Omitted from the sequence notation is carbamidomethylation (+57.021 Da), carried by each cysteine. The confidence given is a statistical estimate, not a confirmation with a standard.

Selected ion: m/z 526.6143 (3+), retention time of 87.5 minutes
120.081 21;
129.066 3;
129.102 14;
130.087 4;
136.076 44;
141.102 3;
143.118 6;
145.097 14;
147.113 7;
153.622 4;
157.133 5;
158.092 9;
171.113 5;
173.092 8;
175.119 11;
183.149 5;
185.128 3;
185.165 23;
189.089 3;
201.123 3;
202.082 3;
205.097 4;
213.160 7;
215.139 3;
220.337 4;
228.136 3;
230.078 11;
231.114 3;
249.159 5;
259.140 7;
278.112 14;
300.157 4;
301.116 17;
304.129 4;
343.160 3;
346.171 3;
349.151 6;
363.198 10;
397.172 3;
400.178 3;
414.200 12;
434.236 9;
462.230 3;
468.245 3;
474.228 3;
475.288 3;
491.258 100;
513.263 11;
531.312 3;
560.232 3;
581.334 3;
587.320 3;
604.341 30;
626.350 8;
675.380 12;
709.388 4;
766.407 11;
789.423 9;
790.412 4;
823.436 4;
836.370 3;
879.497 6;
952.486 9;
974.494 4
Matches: {"VINDAIYNALGASTR": "secure, 99%"}
Formula: C68H112N20O23 | Mass error: +0.1 ppm | Matched intensity: 72% | Cleavage: one end was not made by the enzyme
Assignments: 129.066 internal-GA, 136.076 imm(Y), 143.118 internal-LG-CO, 157.133 internal-AI-CO, 158.092 y1-NH3, 171.113 internal-LG, 175.119 y1, 185.128 internal-AI, 185.165 a2, 189.089 internal-ST, 202.082 internal-ND-CO, 213.160 b2, 228.136 internal-IN, 230.078 internal-ND, 259.140 y2-NH3, 278.112 internal-YN, 300.157 internal-DAI, 301.116 internal-NDA, 343.160 internal-IND, 346.171 y3-NH3, 349.151 internal-YNA, 363.198 y3, 414.200 internal-INDA, 434.236 y4, 474.228 y5-NH3, 491.258 y5, 513.263 b5, 587.320 y6-NH3, 604.341 y6, 626.350 b6, 675.380 y7, 789.423 precursor(2+), 952.486 y9, 974.494 b9

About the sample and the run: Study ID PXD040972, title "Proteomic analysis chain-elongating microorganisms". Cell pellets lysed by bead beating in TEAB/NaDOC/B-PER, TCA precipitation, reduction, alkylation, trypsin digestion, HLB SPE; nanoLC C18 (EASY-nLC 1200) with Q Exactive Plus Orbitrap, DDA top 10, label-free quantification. Conditions of this sample: organism: Clostridium kluyveri-dominated enrichment culture; material: cell pellet; medium: mineral medium. The sample was digested using trypsin. The method of fragmentation was HCD.